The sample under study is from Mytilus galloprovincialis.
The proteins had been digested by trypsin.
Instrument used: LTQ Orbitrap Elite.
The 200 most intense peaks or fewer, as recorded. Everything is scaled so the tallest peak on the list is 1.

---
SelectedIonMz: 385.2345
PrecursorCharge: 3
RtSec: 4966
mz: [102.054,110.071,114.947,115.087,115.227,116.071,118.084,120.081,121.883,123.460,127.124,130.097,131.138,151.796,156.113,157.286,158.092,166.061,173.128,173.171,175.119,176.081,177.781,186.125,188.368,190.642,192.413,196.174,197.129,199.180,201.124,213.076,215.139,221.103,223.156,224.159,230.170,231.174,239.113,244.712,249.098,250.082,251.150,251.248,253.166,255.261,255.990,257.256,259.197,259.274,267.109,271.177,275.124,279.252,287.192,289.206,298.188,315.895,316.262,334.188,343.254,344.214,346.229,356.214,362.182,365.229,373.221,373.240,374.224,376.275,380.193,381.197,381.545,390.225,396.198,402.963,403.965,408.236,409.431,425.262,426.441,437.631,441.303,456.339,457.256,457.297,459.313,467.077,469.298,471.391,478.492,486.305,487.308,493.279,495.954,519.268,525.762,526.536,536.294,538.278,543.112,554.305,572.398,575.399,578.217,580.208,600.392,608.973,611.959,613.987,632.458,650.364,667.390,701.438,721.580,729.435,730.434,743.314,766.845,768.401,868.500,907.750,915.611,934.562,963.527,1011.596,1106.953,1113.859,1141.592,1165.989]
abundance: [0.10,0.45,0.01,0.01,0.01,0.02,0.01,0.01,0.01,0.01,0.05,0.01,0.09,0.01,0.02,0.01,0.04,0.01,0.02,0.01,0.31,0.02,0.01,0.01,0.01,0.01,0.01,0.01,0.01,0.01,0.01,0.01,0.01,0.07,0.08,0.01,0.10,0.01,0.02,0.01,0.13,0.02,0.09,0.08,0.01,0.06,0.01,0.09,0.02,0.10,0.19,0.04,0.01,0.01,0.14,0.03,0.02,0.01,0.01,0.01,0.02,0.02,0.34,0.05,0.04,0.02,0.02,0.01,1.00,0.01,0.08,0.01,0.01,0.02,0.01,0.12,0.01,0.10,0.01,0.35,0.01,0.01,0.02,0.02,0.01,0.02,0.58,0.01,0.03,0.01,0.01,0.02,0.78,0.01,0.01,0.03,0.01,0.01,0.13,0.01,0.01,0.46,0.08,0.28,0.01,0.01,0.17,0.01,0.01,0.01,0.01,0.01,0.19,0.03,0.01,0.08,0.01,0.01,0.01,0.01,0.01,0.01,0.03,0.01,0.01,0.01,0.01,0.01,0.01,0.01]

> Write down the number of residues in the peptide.
The peptide has 8 residues.

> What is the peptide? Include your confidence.
1) [+229.1629]-GSLLEHLR [high]

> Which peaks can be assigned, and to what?
102.054: immonium E, 110.071: immonium H, 127.124: reporter ion, 131.138: reporter ion, 158.092: y1-NH3, 173.128: int SL-CO, 175.119: y1, 201.124: int SL, 223.156: int HL-CO, 224.159: int HL-CO 13C, 230.170: intact tag, 231.174: intact tag 13C, 239.113: int EH-CO, 249.098: int EH-H2O, 251.150: int HL, 259.197: a1, 267.109: int EH, 271.177: y2-NH3, 287.192: b1, 346.229: a2, 356.214: b2-H2O, 362.182: int LEH-H2O, 374.224: b2, 380.193: int LEH, 381.197: int LEH 13C, 408.236: y3-NH3, 425.262: y3, 459.313: a3, 469.298: b3-H2O, 487.308: b3, 493.279: int LLEH, 536.294: y4-H2O, 554.305: y4, 572.398: a4, 600.392: b4, 650.364: y5-NH3, 667.390: y5, 701.438: a5, 729.435: b5, 730.434: b5 13C

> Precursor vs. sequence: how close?
Using the theoretical m/z of 385.2345, one obtains an error of -0.1 ppm.

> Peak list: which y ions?
y1, y3, y4 and y5.